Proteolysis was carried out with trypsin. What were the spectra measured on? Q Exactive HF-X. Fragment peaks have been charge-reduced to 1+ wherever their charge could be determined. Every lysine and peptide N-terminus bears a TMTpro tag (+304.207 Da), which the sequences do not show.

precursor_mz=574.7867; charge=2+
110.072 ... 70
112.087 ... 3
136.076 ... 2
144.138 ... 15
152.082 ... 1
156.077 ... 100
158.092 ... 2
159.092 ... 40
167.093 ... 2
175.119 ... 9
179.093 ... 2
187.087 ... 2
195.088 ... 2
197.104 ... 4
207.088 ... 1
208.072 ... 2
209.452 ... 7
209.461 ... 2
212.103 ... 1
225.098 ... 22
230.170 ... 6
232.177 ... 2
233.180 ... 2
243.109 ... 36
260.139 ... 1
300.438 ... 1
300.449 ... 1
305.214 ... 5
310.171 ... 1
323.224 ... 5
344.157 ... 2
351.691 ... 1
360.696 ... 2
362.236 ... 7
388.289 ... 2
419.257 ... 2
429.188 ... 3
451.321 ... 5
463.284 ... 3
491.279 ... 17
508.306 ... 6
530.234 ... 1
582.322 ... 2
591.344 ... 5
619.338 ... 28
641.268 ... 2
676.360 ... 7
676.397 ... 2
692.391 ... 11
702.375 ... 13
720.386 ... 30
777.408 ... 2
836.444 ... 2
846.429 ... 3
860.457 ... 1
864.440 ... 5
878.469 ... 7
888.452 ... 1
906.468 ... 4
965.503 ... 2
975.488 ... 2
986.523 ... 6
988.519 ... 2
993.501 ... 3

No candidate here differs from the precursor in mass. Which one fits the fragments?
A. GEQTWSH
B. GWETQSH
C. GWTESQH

Select A (GEQTWSH). Matched b and y ions stand at 10 for A, 5 for B and 3 for C.

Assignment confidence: confident
Annotation:
  110.07 imm H
  156.08 y1
  159.09 imm W
  225.10 y2-18
  243.11 y2
  305.21 tag ion
  362.24 b1
  429.19 y3
  463.28 a2
  491.28 b2
  530.23 y4
  591.34 a3
  619.34 b3
  641.27 y5-17
  692.39 a4
  702.38 b4-18
  720.39 b4
  878.47 a5
  888.45 b5-18
  906.47 b5
  965.50 a6
  975.49 b6-18
  993.50 b6